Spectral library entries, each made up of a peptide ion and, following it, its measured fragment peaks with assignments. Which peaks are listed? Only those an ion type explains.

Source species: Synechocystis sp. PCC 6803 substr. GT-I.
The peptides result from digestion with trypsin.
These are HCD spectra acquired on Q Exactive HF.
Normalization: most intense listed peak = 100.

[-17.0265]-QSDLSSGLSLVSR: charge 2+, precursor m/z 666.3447
- 143.118, 7 "internal-GL-CO"
- 171.113, 7 "internal-GL"
- 175.119, 16 "y1"
- 199.072, 4 "b2"
- 245.125, 4 "y2-NH3"
- 262.151, 43 "y2"
- 296.087, 4 "b3-H2O"
- 314.099, 17 "b3"
- 316.149, 4 "internal-SDL"
- 361.219, 21 "y3"
- 399.188, 36 "a4"
- 427.183, 27 "b4"
- 474.304, 19 "y4"
- 486.221, 4 "a5"
- 496.204, 23 "b5-H2O"
- 514.215, 44 "b5"
- 561.336, 59 "y5"
- 640.257, 17 "b7-H2O"
- 674.420, 17 "y6"
- 731.441, 54 "y7"
- 800.464, 6 "y8-H2O"
- 818.474, 100 "y8"
- 887.494, 7 "y9-H2O"
- 905.506, 96 "y9"
Estimated probability: 0.99

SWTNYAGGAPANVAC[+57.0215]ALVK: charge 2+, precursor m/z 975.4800
- 136.076, 6 "immonium Y"
- 147.112, 3 "y1"
- 159.092, 3 "immonium W"
- 169.097, 3 "internal-AP"
- 216.098, 8 "internal-TN"
- 246.124, 10 "a2"
- 246.181, 3 "y2"
- 274.119, 22 "b2"
- 278.113, 6 "internal-NY"
- 357.155, 8 "b3-H2O"
- 375.166, 3 "b3"
- 379.161, 8 "internal-TNY"
- 382.209, 3 "internal-PANV"
- 430.302, 3 "y4"
- 471.200, 8 "b4-H2O"
- 489.210, 6 "b4"
- 590.333, 7 "y5"
- 624.274, 6 "a5"
- 634.264, 8 "b5-H2O"
- 652.272, 14 "b5"
- 661.372, 14 "y6"
- 705.295, 7 "b6-H2O"
- 706.286, 6 "b6-NH3"
- 760.436, 3 "y7"
- 874.480, 7 "y8"
- 890.377, 5 "b9-H2O"
- 908.392, 8 "b9"
- 1042.572, 100 "y10"
- 1113.609, 16 "y11"
- 1170.629, 21 "y12"
- 1227.653, 68 "y13"
- 1298.689, 58 "y14"
- 1461.753, 13 "y15"
- 1575.796, 3 "y16"
Estimated probability: 0.99